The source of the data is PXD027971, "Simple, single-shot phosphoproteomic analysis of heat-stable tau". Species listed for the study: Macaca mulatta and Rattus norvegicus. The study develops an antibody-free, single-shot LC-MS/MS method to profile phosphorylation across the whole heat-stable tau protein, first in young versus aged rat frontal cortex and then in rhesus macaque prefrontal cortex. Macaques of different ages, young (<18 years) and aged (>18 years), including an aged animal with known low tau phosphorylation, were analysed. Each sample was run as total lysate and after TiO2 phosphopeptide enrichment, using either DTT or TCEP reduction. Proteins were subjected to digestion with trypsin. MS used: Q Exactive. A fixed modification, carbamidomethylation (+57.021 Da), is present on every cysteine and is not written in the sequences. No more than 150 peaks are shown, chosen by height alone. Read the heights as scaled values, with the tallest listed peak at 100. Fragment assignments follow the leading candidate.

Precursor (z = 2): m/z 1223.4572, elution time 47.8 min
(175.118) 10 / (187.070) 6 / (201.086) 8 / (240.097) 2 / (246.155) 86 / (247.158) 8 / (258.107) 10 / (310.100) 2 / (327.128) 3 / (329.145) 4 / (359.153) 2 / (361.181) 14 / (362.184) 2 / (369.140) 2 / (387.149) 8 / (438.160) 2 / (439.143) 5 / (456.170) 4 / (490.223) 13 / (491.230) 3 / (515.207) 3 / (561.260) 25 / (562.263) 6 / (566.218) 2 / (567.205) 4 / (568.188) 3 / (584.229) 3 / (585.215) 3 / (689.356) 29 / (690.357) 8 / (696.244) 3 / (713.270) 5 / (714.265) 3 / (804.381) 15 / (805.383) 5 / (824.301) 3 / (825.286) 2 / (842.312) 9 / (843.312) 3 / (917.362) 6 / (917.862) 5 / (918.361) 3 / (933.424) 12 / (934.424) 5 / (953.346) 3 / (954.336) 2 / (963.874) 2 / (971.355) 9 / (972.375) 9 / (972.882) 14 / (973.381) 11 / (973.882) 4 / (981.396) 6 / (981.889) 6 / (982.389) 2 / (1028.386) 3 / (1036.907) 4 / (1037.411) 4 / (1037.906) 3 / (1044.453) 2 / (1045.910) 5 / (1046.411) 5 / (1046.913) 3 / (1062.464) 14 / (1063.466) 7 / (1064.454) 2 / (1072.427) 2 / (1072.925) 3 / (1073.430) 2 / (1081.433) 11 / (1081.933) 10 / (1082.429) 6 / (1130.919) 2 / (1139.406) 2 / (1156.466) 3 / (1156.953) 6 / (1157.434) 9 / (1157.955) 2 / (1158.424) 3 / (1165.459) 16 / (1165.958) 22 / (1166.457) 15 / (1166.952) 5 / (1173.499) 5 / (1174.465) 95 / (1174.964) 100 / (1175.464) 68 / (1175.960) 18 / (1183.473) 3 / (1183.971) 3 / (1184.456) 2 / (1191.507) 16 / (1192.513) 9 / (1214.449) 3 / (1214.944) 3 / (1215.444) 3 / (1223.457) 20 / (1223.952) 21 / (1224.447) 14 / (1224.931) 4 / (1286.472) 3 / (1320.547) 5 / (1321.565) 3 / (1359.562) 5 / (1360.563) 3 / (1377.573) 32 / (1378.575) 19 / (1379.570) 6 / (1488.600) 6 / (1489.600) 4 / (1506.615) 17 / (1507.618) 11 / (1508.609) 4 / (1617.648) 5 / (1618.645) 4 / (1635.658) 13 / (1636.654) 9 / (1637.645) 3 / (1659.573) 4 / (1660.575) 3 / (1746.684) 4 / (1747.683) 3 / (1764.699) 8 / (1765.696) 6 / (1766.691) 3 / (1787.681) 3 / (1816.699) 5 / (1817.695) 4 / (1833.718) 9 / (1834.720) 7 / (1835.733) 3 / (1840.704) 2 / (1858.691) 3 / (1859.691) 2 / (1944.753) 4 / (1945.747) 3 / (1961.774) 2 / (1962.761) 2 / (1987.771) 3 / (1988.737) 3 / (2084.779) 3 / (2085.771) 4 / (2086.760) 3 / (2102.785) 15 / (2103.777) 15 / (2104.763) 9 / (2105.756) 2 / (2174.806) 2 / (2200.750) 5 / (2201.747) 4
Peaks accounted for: y1 = 175.118, y2 = 246.155, y3 = 361.181, y4 = 490.223, y5 = 561.260, y6 = 689.356, y7 = 804.381, y8 = 933.424, y9 = 1062.464, y10 = 1191.507, y11 = 1320.547, y12 = 1377.573, y13 = 1506.615, y14 = 1635.658, y15 = 1764.699, b2 = 187.070, b3 = 258.107, b4 = 387.149, b5 = 515.207, b19 = 2200.750, y9-18 = 1044.453, y10-18 = 1173.499, y12-18 = 1359.562, y13-18 = 1488.600, y14-18 = 1617.648, y15-18 = 1746.684, y16-98 = 1833.718, y16-98^2+ = 917.362, y17-98 = 1961.774, y17-98^2+ = 981.396, y18-98^2+ = 1045.910, y19-98^2+ = 1081.433, b3-18 = 240.097, b4-18 = 369.140, b6-98 = 584.229, b7-98 = 713.270, b8-98 = 842.312, b9-98 = 971.355, b15-98 = 1659.573, b16-98 = 1787.681, b17-98 = 1858.691, b19-98 = 2102.785, a4 = 359.153, parent-98^2+ = 1174.465, parent-18^2+ = 1214.449, parent^2+ = 1223.457, int EA = 201.086, int AEQ = 329.145, y2 isotope = 247.158, y3 isotope = 362.184, y4 isotope = 491.230, y5 isotope = 562.263, y6 isotope = 690.357, y7 isotope = 805.383, b8-98 isotope = 843.312, y16-98^2+ isotope = 917.862, y16-98^2+ 2nd isotope = 918.361, y8 isotope = 934.424, y17-98^2+ isotope = 981.889, y17-98^2+ 2nd isotope = 982.389, y18-98^2+ isotope = 1046.411, y18-98^2+ 2nd isotope = 1046.913, y9 isotope = 1063.466, y19-98^2+ isotope = 1081.933, y19-98^2+ 2nd isotope = 1082.429, parent-98^2+ isotope = 1174.964, parent-98^2+ 2nd isotope = 1175.464, parent-98^2+ 3rd isotope = 1175.960, y10 isotope = 1192.513, parent-18^2+ isotope = 1214.944, parent-18^2+ 2nd isotope = 1215.444, parent^2+ isotope = 1223.952, parent^2+ 2nd isotope = 1224.447, y12-18 isotope = 1360.563, y12 isotope = 1378.575, y12 2nd isotope = 1379.570, y13-18 isotope = 1489.600, y13 isotope = 1507.618, y13 2nd isotope = 1508.609, y14-18 isotope = 1618.645, y14 isotope = 1636.654, y14 2nd isotope = 1637.645, b15-98 isotope = 1660.575, y15-18 isotope = 1747.683, y15 isotope = 1765.696, y15 2nd isotope = 1766.691, y16-98 isotope = 1834.720, y16-98 2nd isotope = 1835.733, b17-98 isotope = 1859.691, b19-98 isotope = 2103.777, b19-98 2nd isotope = 2104.763, b19-98 3rd isotope = 2105.756, b19 isotope = 2201.747
Leading candidate: GEAEQS[Phospho]EEEGEEEEDKAEDAR (prob. 0.99)
Monoisotopic mass: 2444.8977 Da | Source protein: Microtubule-associated protein 1B (Map1b, P15205) | Position in protein: 1004-1024 | Taxon: Rattus norvegicus | Neutral mass: 2444.900 Da | Residues whose order the peaks leave open: G1-E2